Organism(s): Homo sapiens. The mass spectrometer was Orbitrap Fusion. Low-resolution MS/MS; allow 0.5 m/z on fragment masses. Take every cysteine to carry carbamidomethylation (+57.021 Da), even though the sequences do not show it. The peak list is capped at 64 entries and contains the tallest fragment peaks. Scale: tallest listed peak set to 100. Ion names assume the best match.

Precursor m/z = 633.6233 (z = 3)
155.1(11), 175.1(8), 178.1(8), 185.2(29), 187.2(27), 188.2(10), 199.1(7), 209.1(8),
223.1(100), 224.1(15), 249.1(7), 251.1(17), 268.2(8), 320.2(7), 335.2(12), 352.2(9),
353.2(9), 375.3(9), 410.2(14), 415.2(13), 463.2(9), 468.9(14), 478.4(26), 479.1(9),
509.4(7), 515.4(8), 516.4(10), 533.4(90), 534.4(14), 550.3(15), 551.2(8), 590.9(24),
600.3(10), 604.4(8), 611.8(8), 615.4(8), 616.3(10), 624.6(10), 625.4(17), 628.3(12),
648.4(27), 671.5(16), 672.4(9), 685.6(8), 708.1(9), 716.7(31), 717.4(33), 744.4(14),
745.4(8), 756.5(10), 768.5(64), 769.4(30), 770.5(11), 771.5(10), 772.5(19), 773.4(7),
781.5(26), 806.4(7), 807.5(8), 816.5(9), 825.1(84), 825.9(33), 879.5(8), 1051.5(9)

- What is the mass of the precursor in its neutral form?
  The calculation (m/z − 1.00728) × 3 returns 1897.848 Da.

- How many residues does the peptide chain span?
  Its length is 15 residues.

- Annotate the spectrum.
  185.2 = y1+, 410.2 = y3+, 671.5 = y5+, 468.9 = y7++, 533.4 = y8++, 590.9 = y9++, 648.4 = y10++, 716.7 = y11++, 478.4 = y11+++, 781.5 = y12++, 825.1 = y13++, 251.1 = b2+, 604.4 = b5+, 320.2 = b3-H2O+, 223.1 = a2+, 672.4 = y5+ isotope

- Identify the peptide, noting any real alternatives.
  SYSEHDDER(+10)VNFPQR(+10), 99%

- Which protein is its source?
  Nuclear RNA export factor 1 (NXF1, Q9UBU9), residues 7 to 21.